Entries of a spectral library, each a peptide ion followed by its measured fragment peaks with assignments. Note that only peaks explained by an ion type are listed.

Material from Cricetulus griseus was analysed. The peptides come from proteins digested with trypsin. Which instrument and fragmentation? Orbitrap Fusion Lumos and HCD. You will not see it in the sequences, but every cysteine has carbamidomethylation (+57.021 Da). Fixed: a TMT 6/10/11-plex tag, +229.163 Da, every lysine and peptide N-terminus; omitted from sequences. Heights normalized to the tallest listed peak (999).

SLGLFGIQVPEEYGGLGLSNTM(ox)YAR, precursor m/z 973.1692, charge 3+
120.08	138	immonium F
136.08	79	immonium Y
158.09	59	y1-17
175.12	302	y1
230.17	999	tag ion
317.20	64	b1
356.15	180	PEE internal
430.29	61	b2
487.31	171	b3
572.40	104	a4
600.39	351	b4
707.35	42	y6-64
719.47	54	a5
747.46	230	b5
794.38	118	y7-64
804.48	769	b6
858.38	52	y7
889.57	113	a7
907.46	44	y8-64
917.57	291	b7
964.49	195	y9-64
1017.63	46	a8
1028.49	53	y9
1045.63	381	b8
1077.57	45	y10-64
1134.59	62	y11-64
1144.69	132	b9
1191.61	159	y12-64
1354.68	94	y13-64
1483.72	45	y14-64
1709.81	228	y16-64
Conf.: 0.99

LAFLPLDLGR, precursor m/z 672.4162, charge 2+
120.08	145	immonium F
158.09	122	y1-17
175.12	255	y1
230.17	999	tag ion
326.17	360	PLD internal
343.25	259	b1
345.23	736	y3
414.29	181	b2
561.36	537	b3
674.44	725	b4
999.61	226	b7
1001.58	310	y9
Conf.: 0.99

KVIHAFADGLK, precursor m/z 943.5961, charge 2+
209.10	32	HA internal
230.17	778	tag ion
350.22	27	VIH internal
376.28	422	y1
421.26	23	VIHA internal
489.36	72	y2
504.34	98	b5^2
546.38	999	y3
559.43	215	a1
577.88	50	b6^2
587.43	916	b1
613.40	30	b7^2
658.50	245	a2
661.41	162	y4
670.91	94	b8^2
686.50	663	b2
699.42	69	b9^2
732.45	175	y5
771.59	165	a3
799.58	536	b3
879.51	256	y6
908.65	253	a4
934.59	74	parent-18^2
936.64	558	b4
950.55	340	y7
979.68	94	a5
1007.68	313	b5
1069.60	35	y8-18
1087.61	359	y8
1126.75	94	a6
1154.75	188	b6
1197.79	29	a7
1200.69	186	y9
1225.78	100	b7
1299.76	138	y10
1340.81	651	b8
1397.83	85	b9
1482.92	98	a10
1510.92	87	b10
Conf.: 0.99